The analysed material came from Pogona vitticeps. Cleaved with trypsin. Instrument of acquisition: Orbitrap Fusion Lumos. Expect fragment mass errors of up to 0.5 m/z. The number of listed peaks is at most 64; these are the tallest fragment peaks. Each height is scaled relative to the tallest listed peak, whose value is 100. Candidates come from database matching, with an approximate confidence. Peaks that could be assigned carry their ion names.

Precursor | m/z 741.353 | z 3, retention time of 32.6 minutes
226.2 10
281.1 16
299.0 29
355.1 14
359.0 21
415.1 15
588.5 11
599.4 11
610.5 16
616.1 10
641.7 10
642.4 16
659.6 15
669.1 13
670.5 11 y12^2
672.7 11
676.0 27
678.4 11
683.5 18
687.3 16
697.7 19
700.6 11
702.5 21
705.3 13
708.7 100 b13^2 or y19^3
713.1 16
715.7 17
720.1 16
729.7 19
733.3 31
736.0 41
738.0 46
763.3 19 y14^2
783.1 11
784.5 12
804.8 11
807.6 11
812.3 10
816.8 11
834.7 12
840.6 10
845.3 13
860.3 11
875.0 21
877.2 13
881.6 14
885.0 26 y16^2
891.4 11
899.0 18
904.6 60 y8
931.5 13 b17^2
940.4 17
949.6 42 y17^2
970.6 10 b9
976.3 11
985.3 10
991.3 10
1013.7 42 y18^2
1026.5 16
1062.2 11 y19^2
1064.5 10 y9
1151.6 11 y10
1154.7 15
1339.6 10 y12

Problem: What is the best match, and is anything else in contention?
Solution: VPKEEDGKSTSC[+57.0215]PTC[+57.0215]QGLTK, probability 0.99

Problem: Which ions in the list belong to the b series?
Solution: b9 and b17.